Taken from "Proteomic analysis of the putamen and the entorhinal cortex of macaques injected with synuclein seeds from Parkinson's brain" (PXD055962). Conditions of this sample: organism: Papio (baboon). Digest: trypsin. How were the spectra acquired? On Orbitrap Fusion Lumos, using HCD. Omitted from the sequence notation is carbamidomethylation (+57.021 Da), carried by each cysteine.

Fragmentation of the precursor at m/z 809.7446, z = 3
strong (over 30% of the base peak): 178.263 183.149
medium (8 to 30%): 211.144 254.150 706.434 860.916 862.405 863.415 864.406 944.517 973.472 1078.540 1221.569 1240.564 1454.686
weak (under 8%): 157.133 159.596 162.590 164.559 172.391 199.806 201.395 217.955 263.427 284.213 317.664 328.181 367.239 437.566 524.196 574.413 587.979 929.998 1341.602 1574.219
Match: ATVPIYATGVLTCYIQEEDRK [90%]
Mods: only the fixed ones
Chemical formula: C107H171N27O35S
Bonds covered: 5 of 20
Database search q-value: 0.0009
Measured neutral mass: 2426.212 Da
Assignments:
- y11, 1454.686
- y16²⁺, 973.472
- b3-H2O, 254.150
- y9, 1240.564
- y18²⁺, 1078.540
- y10, 1341.602